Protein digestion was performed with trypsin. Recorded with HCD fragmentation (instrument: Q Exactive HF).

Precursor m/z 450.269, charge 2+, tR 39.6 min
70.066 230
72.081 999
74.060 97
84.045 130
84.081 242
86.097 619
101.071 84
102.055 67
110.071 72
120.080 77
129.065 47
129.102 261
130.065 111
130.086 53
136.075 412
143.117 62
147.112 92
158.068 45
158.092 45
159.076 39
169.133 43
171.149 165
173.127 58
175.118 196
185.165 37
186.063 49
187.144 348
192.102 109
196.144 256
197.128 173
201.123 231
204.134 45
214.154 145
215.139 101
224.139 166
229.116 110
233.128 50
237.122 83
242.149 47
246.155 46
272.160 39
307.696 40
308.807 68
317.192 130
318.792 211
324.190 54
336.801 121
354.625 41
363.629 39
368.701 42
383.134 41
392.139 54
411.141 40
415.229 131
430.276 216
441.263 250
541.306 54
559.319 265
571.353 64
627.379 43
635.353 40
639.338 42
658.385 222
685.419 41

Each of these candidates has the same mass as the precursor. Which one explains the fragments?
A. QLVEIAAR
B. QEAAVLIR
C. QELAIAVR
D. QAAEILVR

A, i.e. QLVEIAAR. b and y ions matched in the spectrum: 7 for A, 1 for B, 1 for C and 1 for D.

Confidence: confident
Matched peaks: 72.081 [Imm-V] | 84.045 [Imm-E-H2O] | 86.097 [Imm-L/I] | 101.071 [a1] | 102.055 [Imm-E] | 158.092 [y1-NH3] | 175.118 [y1] | 201.123 [int. VE-CO] | 214.154 [a2] | 224.139 [b2-H2O] | 229.116 [int. VE] | 242.149 [b2] | 246.155 [y2] | 317.192 [y3] | 324.190 [b3-NH3] | 430.276 [y4] | 441.263 [prec-H2O(2+)] | 541.306 [y5-H2O] | 559.319 [y5] | 658.385 [y6]